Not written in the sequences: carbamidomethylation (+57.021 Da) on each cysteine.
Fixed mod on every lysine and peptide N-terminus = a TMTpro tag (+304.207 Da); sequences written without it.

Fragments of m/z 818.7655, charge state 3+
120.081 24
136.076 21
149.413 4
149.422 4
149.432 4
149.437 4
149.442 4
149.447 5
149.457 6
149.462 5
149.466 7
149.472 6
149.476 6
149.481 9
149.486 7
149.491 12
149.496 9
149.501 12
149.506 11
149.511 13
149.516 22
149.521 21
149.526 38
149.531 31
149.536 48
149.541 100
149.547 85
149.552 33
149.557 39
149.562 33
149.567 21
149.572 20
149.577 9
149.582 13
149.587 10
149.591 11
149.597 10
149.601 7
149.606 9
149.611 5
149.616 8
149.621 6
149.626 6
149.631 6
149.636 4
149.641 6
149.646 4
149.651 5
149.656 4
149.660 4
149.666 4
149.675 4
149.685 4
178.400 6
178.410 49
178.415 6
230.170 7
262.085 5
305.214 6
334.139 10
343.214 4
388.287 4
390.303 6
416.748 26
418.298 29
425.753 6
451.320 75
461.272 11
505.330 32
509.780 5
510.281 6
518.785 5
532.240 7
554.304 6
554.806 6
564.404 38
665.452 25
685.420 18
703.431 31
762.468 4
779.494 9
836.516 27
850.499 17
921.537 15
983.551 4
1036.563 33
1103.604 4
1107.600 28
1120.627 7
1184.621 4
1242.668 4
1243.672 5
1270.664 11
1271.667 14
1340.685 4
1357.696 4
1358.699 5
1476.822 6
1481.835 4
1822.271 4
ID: ISPTFADAYSNM[Oxidation]GNTLK, probability 0.99
Chemical formula: C96[13C]14H174N22[15N]4O34S
Theoretical neutral mass: 2453.2758 Da
Explained intensity: 36%
Protein: UDP-N-acetylglucosamine--peptide N-acetylglucosaminyltransferase 110 kDa subunit (OGT, O15294)
Species: Homo sapiens
Fragment ions: 451.320 y1, 564.404 y2, 665.452 y3, 779.494 y4, 836.516 y5, 983.551 y6, 1184.621 y8, 418.298 b1, 505.330 b2, 703.431 b4, 850.499 b5, 921.537 b6, 1036.563 b7, 1107.600 b8, 1270.664 b9, 1357.696 b10, 762.468 y4-NH3, 1120.627 y8-CH4SO, 685.420 b4-H2O, 390.303 a1, 1242.668 a9, 334.139 int(FAD), 532.240 int(PTFAD), 120.081 imm F, 136.076 imm Y, 305.214 whole tag, 1243.672 a9 13C, 1271.667 b9 13C, 1358.699 b10 13C

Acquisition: In terms of species, the sample is from Homo sapiens. Sample conditions: strain: HCT116; material: cell lysate; extract: soluble fraction after 48-58 °C heat gradient; multiplexed treatments: water control, O-acetyl-ADP-ribose, ADP-ribose, nicotinamide, NAD, AMP (1 mM each). Protease used: trypsin. Mass spectrometer: Orbitrap Fusion Lumos. Fragmentation method: HCD.